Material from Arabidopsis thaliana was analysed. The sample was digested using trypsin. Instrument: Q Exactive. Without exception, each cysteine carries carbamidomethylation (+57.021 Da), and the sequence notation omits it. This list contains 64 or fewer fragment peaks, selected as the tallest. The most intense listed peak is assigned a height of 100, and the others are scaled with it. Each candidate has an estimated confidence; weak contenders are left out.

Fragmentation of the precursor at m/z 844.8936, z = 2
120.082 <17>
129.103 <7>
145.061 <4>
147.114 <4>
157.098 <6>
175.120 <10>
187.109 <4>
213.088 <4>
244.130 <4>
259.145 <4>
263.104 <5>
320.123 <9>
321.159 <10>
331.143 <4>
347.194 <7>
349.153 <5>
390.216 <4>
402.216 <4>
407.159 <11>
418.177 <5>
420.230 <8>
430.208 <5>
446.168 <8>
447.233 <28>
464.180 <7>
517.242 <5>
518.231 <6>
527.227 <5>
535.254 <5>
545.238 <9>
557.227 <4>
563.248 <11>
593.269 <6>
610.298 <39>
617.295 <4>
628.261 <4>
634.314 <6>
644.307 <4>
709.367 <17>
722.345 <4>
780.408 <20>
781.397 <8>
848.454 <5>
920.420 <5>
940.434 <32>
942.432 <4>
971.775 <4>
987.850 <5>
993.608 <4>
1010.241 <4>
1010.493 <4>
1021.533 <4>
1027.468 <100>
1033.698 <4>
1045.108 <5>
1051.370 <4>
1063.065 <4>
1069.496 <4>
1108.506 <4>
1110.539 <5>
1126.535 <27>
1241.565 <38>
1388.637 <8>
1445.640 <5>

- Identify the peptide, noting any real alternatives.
  VGSGFDVSCAVYGSQR
ID confidence: near certain, 99%
Close rivals: none found

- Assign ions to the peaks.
  y1 175.120, y3 390.216, y4 447.233, y5 610.298, y6 709.367, y7 780.408, y8 940.434, y9 1027.468, y10 1126.535, y11 1241.565, y12 1388.637, y13 1445.640, b2 157.098, b3 244.130, b6 563.248, y5-NH3 593.269, b5-H2O 430.208, b6-H2O 545.238, b7-H2O 644.307, a2 129.103, a6 535.254, internal GS 145.061, internal VS 187.109, internal FD 263.104, internal GFD 320.123, internal CAV 331.143, internal GSGF 349.153, internal SGFD 407.159, internal VSCA 418.177, immonium F 120.082

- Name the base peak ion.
  m/z 1027.468 is assigned as y9, that is, the last 9 residues (SCAVYGSQR), charge 1+.

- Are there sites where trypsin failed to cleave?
  Count: 0.

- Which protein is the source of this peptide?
  Phosphomevalonate kinase, peroxisomal (PMK, Q9C6T1), residues 237 to 252 (shared; other genes: 5).